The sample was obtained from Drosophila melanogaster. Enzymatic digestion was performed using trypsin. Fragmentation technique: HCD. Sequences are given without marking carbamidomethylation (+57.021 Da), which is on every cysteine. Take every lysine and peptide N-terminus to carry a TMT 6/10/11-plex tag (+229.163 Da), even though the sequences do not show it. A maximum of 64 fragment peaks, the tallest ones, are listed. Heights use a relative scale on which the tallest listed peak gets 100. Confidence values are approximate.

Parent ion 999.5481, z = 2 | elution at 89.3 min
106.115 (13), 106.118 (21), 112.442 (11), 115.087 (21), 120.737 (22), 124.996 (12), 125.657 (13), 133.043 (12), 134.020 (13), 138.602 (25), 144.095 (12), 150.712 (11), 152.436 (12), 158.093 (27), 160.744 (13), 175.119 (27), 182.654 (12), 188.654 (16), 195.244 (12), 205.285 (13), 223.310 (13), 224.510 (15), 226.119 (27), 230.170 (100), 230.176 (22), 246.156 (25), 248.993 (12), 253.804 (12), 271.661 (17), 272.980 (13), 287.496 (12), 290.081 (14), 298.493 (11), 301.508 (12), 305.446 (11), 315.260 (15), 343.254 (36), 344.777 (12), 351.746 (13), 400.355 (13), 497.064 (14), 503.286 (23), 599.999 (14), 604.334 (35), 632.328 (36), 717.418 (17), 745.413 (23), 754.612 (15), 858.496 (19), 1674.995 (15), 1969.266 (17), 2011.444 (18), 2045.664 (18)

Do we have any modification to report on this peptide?
No, none.

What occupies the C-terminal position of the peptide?
R (arginine).

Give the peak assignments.
133.043 (Imm-C(cam)) | 158.093 (y1-17) | 175.119 (y1) | 230.170 (whole tag) | 246.156 (y2) | 315.260 (a1) | 343.254 (b1) | 503.286 (b2) | 604.334 (a3) | 632.328 (b3) | 717.418 (a4) | 745.413 (b4) | 858.496 (b5)

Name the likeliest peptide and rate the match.
LCELLPQLEAVQEAR
Confidence in the match: firm
Alternative assignments: none found

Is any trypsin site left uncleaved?
None were missed.

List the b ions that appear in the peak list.
b1, b2, b3, b4 and b5.

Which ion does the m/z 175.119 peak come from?
Assignment for m/z 175.119: y1, i.e. the last residue (R), charge 1+.